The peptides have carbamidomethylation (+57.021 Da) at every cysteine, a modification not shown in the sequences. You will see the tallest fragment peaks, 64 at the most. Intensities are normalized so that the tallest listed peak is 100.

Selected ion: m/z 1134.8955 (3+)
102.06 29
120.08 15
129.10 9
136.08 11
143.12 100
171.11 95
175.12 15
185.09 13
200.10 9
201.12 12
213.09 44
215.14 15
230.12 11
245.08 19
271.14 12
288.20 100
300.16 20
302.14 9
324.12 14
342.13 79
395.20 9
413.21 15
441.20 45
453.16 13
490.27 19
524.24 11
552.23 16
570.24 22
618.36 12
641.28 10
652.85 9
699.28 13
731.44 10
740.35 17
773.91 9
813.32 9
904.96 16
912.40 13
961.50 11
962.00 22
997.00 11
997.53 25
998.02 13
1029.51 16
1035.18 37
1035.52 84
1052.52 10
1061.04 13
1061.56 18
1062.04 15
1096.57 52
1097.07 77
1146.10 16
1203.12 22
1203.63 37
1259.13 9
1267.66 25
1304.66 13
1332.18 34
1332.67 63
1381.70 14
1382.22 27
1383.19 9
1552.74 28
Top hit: GLEPDEVEENVAQALFDLETTNQELKSDLR
Conf.: 0.99
Modified residues: none | Molecular formula: C145H232N38O56 | Calculated mass: 3401.6474 Da | Explained intensity: 80% | Cleavages seen: 18 of 29 | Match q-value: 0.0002 | Residues the ladder does not order: G1-L2, P4-E6, A12-A14, F16-D17, L18-E19, T21-E24, S27-D28
Peak labels: 175.12: y1, 288.20: y2, 490.27: y4, 618.36: y5, 731.44: y6, 1203.63: y10, 652.85: y11++, 773.91: y13++, 904.96: y15++, 961.50: y16++, 1096.57: y19++, 1146.10: y20++, 1203.12: y21++, 1267.66: y22++, 1332.18: y23++, 1381.70: y24++, 1035.18: y27+++, 171.11: b2, 300.16: b3, 641.28: b6, 740.35: b7, 1052.52: y18-NH3++, 1259.13: y22-NH3++, 143.12: a2, 185.09: int PD-CO, 200.10: int AQ, 213.09: int PD, 245.08: int DE, 271.14: int AQA, 324.12: int EPD-H2O, 342.13: int EPD, 441.20: int PDEV, 570.24: int PDEVE, 699.28: int PDEVEE, 102.06: E immonium, 120.08: F immonium, 962.00: y16++ isotope, 1035.52: y27+++ isotope, 1097.07: y19++ isotope, 1332.67: y23++ isotope, 1382.22: y24++ isotope

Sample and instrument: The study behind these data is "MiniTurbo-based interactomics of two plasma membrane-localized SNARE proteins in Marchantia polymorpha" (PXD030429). The sample under study is from Marchantia polymorpha. Proteins were subjected to digestion with trypsin. The spectra come from Q Exactive, and fragmentation was by HCD.